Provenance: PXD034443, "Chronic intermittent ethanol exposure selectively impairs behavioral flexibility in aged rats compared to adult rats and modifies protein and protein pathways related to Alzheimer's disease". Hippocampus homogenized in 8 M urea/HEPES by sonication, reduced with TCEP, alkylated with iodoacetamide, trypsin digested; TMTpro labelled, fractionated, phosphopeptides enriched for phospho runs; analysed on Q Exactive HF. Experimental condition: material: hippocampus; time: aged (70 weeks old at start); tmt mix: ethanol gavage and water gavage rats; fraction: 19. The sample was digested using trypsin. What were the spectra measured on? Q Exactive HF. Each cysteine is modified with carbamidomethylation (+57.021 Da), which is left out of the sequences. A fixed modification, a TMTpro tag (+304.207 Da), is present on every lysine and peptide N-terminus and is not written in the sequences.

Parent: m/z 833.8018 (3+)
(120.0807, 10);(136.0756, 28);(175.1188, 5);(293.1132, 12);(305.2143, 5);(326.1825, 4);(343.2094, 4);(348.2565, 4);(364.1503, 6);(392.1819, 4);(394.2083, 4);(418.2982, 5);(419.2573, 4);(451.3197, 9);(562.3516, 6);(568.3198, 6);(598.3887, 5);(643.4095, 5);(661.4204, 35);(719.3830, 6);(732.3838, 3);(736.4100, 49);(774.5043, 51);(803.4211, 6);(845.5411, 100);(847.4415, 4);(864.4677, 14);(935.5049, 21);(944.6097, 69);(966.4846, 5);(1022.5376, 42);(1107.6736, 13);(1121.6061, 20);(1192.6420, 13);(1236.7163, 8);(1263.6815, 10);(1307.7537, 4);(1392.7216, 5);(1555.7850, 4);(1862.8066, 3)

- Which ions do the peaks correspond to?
  * 845.54 = b6
* 944.61 = b7
* 774.50 = b5
* 736.41 = y8
* 1022.54 = y11
* 661.42 = b4
* 136.08 = imm(Y)
* 935.50 = y10
* 1121.61 = y12
* 864.47 = y9
* 1192.64 = y13
* 1107.67 = b8
* 293.11 = internal-YE
* 1263.68 = y14
* 1236.72 = b9
* 562.35 = b3
* 568.32 = y6
* 364.15 = internal-YEA
* 719.38 = y8-NH3
* 418.30 = b1
* 175.12 = y1
* 305.21 = intact tag
* 1392.72 = y15
* 643.41 = b4-H2O
* 847.44 = y9-NH3
* 343.21 = y3
* 1555.79 = y16
* 326.18 = y3-NH3
* 1307.75 = b10
* 394.21 = internal-PAGPA
* 392.18 = internal-VYE

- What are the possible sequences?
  {"IGSVLAVYEAAVSAQPAGPAPAR": "99%"}

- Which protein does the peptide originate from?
  RNA polymerase II subunit A C-terminal domain phosphatase (Ctdp1, A0A0G2K0J7), residues 102 to 124.

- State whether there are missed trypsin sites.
  Count: 0.

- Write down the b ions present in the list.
  b1, b3, b4, b5, b6, b7, b8, b9 and b10.

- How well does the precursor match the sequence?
  Calculated m/z 833.8012 implies an error of +0.7 ppm.